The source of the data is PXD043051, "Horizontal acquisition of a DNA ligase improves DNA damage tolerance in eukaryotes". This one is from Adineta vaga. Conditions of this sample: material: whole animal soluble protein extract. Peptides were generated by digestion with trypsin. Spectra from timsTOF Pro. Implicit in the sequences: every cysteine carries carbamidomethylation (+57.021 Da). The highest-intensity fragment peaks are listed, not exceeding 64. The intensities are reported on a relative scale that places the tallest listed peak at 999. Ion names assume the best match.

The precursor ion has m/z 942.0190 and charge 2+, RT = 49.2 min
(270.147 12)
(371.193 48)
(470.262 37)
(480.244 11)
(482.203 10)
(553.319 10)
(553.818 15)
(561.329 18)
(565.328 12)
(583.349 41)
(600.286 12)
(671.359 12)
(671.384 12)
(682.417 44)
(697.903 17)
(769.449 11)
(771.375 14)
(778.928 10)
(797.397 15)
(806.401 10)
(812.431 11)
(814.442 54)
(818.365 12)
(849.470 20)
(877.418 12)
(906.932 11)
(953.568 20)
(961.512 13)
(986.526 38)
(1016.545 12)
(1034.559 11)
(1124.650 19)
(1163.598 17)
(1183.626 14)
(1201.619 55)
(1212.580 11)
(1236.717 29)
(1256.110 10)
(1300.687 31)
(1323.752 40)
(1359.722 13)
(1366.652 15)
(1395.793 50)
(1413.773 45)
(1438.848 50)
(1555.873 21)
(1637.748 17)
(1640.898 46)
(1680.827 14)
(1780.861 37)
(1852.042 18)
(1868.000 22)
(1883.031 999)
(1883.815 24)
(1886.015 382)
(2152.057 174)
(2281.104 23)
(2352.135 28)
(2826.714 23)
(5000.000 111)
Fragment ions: 371.193 = b3 | 470.262 = b4 | 565.328 = b5-H2O | 583.349 = b5 | 671.359 = b12-H2O²⁺ | 682.417 = b6 | 769.449 = b7 | 778.928 = b14-NH3²⁺ | 812.431 = y14-NH3²⁺ | 849.470 = y7 | 986.526 = y8 | 1016.545 = b9-H2O | 1034.559 = b9 | 1163.598 = b10 | 1183.626 = y10-H2O | 1201.619 = y10 | 1300.687 = y11 | 1359.722 = b12 | 1413.773 = y12 | 1640.898 = y14 | 1883.031 = parent
Call: LEQVLVSQHEPVTLYK (0.99)
Mods: none
Formula: C86H139N21O26
Calculated monoisotopic mass: 1882.0200 Da
Error: +1.8 ppm
Bond coverage: 10 of 15
Order taken from the database: L1-E2, P11-V12, T13-K16